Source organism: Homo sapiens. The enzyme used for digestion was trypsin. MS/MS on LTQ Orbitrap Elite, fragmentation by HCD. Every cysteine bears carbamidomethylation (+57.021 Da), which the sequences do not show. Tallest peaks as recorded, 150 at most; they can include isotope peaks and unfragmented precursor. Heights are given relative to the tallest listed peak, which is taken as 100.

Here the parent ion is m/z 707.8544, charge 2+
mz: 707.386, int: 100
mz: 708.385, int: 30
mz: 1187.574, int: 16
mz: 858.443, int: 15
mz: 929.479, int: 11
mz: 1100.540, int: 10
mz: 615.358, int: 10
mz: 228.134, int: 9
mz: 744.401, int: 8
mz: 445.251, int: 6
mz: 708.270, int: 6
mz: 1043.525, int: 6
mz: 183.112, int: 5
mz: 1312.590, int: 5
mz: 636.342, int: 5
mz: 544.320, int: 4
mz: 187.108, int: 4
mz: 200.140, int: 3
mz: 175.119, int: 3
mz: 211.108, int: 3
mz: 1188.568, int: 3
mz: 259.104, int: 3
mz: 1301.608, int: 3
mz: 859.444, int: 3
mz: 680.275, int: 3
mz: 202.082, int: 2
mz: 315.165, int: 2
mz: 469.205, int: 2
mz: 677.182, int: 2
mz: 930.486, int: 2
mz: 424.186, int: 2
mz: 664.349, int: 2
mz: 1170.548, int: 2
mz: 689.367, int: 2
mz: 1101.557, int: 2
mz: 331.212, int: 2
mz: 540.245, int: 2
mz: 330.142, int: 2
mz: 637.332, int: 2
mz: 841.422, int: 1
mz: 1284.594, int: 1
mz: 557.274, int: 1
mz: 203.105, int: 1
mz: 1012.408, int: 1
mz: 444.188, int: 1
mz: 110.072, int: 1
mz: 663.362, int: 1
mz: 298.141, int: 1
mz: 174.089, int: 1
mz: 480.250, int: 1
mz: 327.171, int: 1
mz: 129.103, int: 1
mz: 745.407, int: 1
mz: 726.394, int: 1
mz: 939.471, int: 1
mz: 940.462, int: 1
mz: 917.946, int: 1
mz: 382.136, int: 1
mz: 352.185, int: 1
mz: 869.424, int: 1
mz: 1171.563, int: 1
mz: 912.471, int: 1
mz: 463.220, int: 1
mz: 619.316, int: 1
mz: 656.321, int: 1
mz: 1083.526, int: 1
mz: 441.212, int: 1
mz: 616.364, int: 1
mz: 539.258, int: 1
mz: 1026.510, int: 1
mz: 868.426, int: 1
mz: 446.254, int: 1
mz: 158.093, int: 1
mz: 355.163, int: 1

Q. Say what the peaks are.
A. y(1) +R (175.12), y(3) +GV (331.21), y(4) +N (445.25), y(5) +V (544.32), y(6) +A (615.36), y(7) +E (744.40), y(8) +N (858.44), y(9) +A (929.48), y(10) +N (1043.53), y(11) +G (1100.54), y(12) +S (1187.57), y(13) +N (1301.61), b(2) +LN (228.13), b(3) +S (315.17), y(1)-17 (158.09), y(7)-18 (726.39), y(8)-17 (841.42), y(11)-17 (1083.53), y(12)-17 (1170.55), y(13)-17 (1284.59), b(2)-17 (211.11), b(3)-17 (298.14), b(4)-17 (355.16), b(5)-17 (469.21), b(6)-18 (539.26), b(6)-17 (540.25), a(2) (200.14), int NS-28 (174.09), int NS (202.08), int NSG (259.10), int SGNA (330.14), y(4) M+1 (446.25), y(6) M+1 (616.36), y(7) M+1 (745.41), y(8) M+1 (859.44), y(9) M+1 (930.49), y(12) M+1 (1188.57)

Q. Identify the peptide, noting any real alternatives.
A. LNSGNANEAVNGVR (99%)

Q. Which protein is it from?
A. Eukaryotic translation initiation factor 4 gamma 2 (EIF4G2, P78344), residues 556 to 569.

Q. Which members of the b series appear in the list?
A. b2 and b3.

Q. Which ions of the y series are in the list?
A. y1, y3, y4, y5, y6, y7, y8, y9, y10, y11, y12 and y13.

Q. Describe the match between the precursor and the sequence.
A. The theoretical value, m/z 707.8553, yields a relative error of -1.3 ppm.